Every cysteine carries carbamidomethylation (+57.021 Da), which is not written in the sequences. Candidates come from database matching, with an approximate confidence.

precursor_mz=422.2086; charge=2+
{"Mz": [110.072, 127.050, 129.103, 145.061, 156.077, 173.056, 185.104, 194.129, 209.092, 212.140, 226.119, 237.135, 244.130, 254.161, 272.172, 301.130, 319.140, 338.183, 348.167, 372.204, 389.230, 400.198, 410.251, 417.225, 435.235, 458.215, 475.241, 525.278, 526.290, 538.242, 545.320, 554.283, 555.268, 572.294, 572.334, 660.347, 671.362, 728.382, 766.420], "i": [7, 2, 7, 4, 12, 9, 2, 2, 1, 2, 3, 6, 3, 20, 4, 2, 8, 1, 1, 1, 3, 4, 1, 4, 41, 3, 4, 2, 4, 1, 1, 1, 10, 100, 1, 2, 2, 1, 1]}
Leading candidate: DGVPRYH, probability 0.99
Modified residues: none
Calculated monoisotopic mass: 842.4035 Da
Precursor error: -1.0 ppm
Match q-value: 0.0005
Protein match: MYG1 protein C27H6.8 (C27H6.8, O17606)
Protein's organism: Caenorhabditis elegans
Order not shown by the fragments: none
Ion assignments:
572.29 → y(4)
254.16 → PR internal
156.08 → y(1)
555.27 → y(4)-NH3
173.06 → b(2)
319.14 → y(2)
110.07 → H immonium
475.24 → y(3)
417.23 → PRY internal
145.06 → a(2)
244.13 → a(3)
458.22 → y(3)-NH3
671.36 → y(5)
525.28 → b(5)
301.13 → y(2)-H2O
728.38 → y(6)
554.28 → y(4)-H2O
410.25 → GVPR internal

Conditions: The sample was prepared from Caenorhabditis elegans. The study asks whether the disordered C-terminal domain of the synaptonemal complex protein SYP-4 carries phosphorylation sites that regulate meiotic crossovers in C. elegans. HA-tagged SYP-4 was immunoprecipitated from meiotic nuclei of synchronised young adults (three biological replicates; two trypsin-digested, one chymotrypsin-digested) and analysed for phosphosites. There are no treatment or genotype comparisons. Sample conditions: strain: syp-4::ha(ie29); gfp::cosa-1(meIs8); genotype: HA-tagged SYP-4, GFP-tagged COSA-1; material: meiotic nuclei from germline; time: young adult (48 hours after L1); medium: peptone-enriched nematode growth medium with E. coli OP50; treatment: bait: anti-HA antibody (SYP-4::HA); extract: anti-HA immunoprecipitation, in-gel digestion. Proteins were cut into peptides with chymotrypsin.